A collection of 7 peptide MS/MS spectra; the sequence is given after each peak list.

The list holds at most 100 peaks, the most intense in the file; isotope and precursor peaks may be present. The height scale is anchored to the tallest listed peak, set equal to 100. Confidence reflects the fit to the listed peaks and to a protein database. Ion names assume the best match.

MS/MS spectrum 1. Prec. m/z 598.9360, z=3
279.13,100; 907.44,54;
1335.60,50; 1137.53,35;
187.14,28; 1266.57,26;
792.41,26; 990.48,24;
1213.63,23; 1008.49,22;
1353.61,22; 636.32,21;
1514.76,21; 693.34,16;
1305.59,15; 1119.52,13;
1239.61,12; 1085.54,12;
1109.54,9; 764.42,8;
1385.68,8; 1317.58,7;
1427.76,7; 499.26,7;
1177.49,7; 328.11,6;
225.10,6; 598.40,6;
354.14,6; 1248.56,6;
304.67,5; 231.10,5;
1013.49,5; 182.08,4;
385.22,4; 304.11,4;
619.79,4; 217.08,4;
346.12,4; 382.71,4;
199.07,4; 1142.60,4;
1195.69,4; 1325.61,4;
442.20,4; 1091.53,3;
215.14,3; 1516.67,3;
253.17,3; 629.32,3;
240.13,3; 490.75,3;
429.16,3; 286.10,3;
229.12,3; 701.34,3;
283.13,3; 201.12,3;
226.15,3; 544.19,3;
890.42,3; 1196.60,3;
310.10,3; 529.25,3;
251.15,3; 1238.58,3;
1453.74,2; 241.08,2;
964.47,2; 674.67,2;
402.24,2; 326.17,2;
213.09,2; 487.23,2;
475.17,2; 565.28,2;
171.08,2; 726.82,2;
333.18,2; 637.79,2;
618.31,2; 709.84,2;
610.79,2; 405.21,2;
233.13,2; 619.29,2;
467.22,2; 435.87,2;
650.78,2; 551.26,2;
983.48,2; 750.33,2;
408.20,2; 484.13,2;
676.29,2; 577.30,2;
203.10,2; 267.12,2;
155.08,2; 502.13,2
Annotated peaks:
182.08	y1
279.13	y2
442.20	y3
385.22	b3
499.26	b4
636.32	b5
693.34	b6
792.41	b7
907.44	b8
1008.49	b9
1137.53	b10
1266.57	b11
1353.61	b12
1516.67	b13
253.17	b2-NH3
618.31	b5-H2O
619.29	b5-NH3
890.42	b8-NH3
990.48	b9-H2O
1119.52	b10-H2O
1248.56	b11-H2O
1335.60	b12-H2O
750.33	b13-NH3²⁺
764.42	a7
1109.54	a10
1238.58	a11
1325.61	a12
199.07	int(DT-H2O)
203.10	int(TE-CO)
213.09	int(TE-H2O)
217.08	int(DT)
231.10	int(TE)
328.11	int(DTE-H2O)
346.12	int(DTE)
408.20	int(NHGV)
475.17	int(DTEE)
First choice: IRDNHGVDTEESYPY [almost certain]
Mods: none
Cleavages seen: 12 of 14
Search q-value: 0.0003
Taxon: Caenorhabditis elegans

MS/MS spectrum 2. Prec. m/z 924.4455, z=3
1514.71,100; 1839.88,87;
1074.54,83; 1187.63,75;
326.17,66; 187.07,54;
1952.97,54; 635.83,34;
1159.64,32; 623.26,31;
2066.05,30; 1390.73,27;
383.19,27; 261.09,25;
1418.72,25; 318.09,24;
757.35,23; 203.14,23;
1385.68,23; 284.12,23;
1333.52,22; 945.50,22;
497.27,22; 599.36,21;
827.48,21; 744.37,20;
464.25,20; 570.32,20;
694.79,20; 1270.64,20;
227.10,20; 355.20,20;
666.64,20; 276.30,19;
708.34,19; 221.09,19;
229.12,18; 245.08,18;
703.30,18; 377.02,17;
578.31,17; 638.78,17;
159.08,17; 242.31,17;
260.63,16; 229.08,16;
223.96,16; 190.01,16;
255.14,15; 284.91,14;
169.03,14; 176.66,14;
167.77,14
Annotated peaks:
203.14	y2
599.36	b5
827.48	b7
578.31	b10²⁺
1270.64	b11
635.83	b11²⁺
1385.68	b12
1514.71	b13
1839.88	b16
1952.97	b17
2066.05	b18
318.09	int(DSD)
326.17	int(PLD)
First choice: AKRKDVEQAEDDEPLDLLGEDSDAL [highly likely]
Mods: none
Cleavages seen: 10 of 24
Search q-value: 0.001
Taxon: Caenorhabditis elegans

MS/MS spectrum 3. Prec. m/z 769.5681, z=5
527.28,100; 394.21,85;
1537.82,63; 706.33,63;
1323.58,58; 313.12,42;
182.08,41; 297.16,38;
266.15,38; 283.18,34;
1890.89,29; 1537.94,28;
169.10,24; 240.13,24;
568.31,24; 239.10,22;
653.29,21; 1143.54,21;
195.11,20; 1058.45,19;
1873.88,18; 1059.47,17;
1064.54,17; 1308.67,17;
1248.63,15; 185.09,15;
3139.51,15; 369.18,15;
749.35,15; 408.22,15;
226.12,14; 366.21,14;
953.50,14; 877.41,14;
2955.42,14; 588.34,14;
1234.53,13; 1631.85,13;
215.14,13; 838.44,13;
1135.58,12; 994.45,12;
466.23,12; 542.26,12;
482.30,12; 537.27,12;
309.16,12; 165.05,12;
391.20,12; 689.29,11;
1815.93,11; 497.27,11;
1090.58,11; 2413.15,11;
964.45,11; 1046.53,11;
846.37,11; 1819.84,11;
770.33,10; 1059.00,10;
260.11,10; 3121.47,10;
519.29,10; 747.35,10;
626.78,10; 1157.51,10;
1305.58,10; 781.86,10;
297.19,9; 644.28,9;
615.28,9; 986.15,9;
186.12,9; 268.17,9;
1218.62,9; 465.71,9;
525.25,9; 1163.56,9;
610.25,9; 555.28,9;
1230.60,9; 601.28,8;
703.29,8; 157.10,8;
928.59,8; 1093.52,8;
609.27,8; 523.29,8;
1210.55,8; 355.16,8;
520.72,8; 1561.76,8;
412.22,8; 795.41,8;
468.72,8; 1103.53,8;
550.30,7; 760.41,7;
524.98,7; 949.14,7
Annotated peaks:
182.08	y1
313.12	y2
609.27	y5
706.33	y6
391.20	b3
519.29	b4
749.35	b6
877.41	b8
964.45	b9
626.78	b13²⁺
1323.58	b14
781.86	b17²⁺
846.37	b18²⁺
1819.84	b19
1890.89	b20
1059.00	b22²⁺
2413.15	b25
689.29	y6-NH3
226.12	b2-H2O
309.16	b5-NH3²⁺
1234.53	b13-H2O
1305.58	b14-H2O
653.29	b14-H2O²⁺
1873.88	b20-NH3
3121.47	b33-NH3
240.13	int(APA)
266.15	int(PPA)
297.16	int(PAQ)
297.19	int(KAP)
369.18	int(PAAE)
394.21	int(PPAQ)
497.27	int(PAAEK)
523.29	int(PEPAK)
525.25	int(PPAQM)
542.26	int(PAASSQ)
568.31	int(PAAEKA)
First choice: KDFKDDGASSGGSAPAAEKAPEPAKPAASSQPSPPAQMY [highly likely]
Mods: none
Cleavages seen: 17 of 38
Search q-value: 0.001
Taxon: Caenorhabditis elegans

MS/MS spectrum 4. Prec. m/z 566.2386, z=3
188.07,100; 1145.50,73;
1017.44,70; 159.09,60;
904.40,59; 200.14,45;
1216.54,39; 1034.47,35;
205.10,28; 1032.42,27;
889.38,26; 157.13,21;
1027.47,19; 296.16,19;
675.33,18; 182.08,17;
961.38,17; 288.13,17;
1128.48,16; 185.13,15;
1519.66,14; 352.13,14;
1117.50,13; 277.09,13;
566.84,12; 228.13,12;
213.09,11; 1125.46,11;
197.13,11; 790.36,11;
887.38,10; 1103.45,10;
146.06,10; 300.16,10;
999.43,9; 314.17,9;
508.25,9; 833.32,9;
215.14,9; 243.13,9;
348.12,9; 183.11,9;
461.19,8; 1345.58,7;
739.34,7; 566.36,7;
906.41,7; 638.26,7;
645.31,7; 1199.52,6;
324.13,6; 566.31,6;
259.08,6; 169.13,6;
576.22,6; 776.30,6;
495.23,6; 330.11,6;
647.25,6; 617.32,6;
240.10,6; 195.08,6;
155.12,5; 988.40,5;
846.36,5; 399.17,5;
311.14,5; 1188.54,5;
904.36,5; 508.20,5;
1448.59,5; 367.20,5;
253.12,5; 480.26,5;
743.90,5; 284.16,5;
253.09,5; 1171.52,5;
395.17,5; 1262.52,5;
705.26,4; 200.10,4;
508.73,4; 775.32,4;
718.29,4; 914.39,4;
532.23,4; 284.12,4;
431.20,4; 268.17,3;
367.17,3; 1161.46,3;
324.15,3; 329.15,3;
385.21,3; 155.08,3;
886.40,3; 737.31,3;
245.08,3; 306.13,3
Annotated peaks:
205.10	y1
352.13	y2
185.13	b2
300.16	b3
508.25	b5
645.31	b6
889.38	b8
1017.44	b9
1145.50	b10
1216.54	b11
1345.58	b12
288.13	y2-CH4SO
988.40	y8-CH4SO
1125.46	y9-CH4SO
1262.52	y10-CH4SO
1448.59	y12-CH4SO
999.43	b9-H2O
1128.48	b10-NH3
1199.52	b11-NH3
157.13	a2
480.26	a5
617.32	a6
1117.50	a10
1188.54	a11
311.14	int(QAE-H2O)
324.13	int(DAH)
329.15	int(QAE)
330.11	int(AEM(+15.99)-H2O)
348.12	int(AEM(+15.99))
395.17	int(ADAH)
461.19	int(DAHH)
159.09	imm(W)
First choice: LADAHHDEQQAEM(+15.99)W [almost certain]
Mods: oxidation on M13
Cleavages seen: 10 of 13
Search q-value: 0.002

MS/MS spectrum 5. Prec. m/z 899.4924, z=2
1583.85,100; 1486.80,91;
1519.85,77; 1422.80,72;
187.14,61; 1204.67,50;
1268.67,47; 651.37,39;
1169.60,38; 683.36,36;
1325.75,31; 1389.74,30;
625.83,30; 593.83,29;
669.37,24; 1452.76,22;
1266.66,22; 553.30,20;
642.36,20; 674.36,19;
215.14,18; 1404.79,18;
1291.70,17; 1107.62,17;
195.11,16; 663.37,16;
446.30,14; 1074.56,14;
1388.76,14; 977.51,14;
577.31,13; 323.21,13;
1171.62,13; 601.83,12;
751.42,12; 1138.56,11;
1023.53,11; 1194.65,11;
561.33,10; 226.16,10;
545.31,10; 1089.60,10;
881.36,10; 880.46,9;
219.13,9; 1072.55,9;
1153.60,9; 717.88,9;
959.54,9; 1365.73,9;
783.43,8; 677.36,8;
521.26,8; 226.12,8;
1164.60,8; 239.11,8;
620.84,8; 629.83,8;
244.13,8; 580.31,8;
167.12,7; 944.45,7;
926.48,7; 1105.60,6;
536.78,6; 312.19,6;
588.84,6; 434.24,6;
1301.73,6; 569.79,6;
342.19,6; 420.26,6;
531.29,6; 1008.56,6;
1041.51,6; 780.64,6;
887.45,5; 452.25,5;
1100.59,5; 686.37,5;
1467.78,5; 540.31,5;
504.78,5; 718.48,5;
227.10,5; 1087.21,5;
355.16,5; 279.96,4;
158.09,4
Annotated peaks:
219.13	y2
446.30	y4
561.33	y5
1164.60	y10
1389.74	y12
1486.80	y13
1583.85	y14
215.14	b2
312.19	b3
1325.75	y12-CH4SO
686.37	y12-H2O²⁺
1422.80	y13-CH4SO
1519.85	y14-CH4SO
783.43	y14-H2O²⁺
187.14	a2
323.21	int(PPK)
420.26	int(PPPK)
452.25	int(PPKE)
580.31	int(PPKEQ)
677.36	int(PPPKEQ)
First choice: TIPPPKEQM(+15.99)AKDKVSL [highly likely]
Mods: oxidation on M9
Cleavages seen: 7 of 15
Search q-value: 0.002

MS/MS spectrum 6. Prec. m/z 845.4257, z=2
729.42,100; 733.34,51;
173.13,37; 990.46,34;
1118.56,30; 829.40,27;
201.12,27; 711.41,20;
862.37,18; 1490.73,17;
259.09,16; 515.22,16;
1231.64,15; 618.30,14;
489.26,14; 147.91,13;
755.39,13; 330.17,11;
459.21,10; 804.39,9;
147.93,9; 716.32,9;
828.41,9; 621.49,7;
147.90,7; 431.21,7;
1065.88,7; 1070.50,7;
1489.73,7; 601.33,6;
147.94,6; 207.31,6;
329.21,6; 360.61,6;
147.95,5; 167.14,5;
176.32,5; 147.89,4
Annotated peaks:
489.26	y3
618.30	y4
862.37	y6
990.46	y7
1118.56	y8
1231.64	y9
1489.73	y11
201.12	b2
330.17	b3
459.21	b4
173.13	a2
259.09	int(EE)
First choice: TVEEIKKEDEQRW [almost certain]
Mods: none
Cleavages seen: 8 of 12
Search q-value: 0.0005
Taxon: Caenorhabditis elegans

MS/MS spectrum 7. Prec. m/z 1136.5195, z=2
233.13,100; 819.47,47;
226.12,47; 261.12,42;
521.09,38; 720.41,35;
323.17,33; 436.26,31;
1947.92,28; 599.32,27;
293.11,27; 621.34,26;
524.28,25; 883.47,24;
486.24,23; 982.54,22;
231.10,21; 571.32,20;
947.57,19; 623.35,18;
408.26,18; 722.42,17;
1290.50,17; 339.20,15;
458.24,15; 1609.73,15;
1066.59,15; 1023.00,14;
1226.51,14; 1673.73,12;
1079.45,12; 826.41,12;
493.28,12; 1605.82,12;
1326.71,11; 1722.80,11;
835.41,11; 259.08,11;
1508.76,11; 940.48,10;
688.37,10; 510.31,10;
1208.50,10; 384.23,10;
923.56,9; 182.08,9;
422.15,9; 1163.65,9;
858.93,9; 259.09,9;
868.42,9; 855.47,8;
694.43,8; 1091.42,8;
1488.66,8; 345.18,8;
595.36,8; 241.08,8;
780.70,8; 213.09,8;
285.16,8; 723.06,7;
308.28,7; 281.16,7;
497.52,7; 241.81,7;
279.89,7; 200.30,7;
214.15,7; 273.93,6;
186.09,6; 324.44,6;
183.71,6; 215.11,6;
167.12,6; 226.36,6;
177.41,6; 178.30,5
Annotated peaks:
182.08	y1
1290.50	y10
1673.73	y14
261.12	b2
486.24	b4
599.32	b5
883.47	b8
982.54	b9
1326.71	b12
293.11	y2-H2O
422.15	y3-H2O
1226.51	y10-CH4SO
1609.73	y14-CH4SO
1722.80	y15-CH4SO
1947.92	y17-CH4SO
233.13	a2
458.24	a4
571.32	a5
855.47	a8
285.16	int(GQV)
323.17	int(PPQ)
339.20	int(PQI)
345.18	int(KTD)
384.23	int(GQVV)
436.26	int(PPQI)
493.28	int(PPQIG)
524.28	int(PQIGQ)
621.34	int(PPQIGQ)
623.35	int(PQIGQV)
First choice: YPPQIGQVVKTDEM(+15.99)ETEEY [highly likely]
Mods: oxidation on M14
Cleavages seen: 7 of 18
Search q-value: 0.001
Taxon: Caenorhabditis elegans

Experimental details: The origin of the sample is Caenorhabditis elegans. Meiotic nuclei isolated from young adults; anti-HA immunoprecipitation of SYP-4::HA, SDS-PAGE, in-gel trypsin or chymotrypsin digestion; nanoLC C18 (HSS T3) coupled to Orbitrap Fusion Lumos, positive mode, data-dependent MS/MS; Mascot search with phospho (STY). Proteins were digested with chymotrypsin.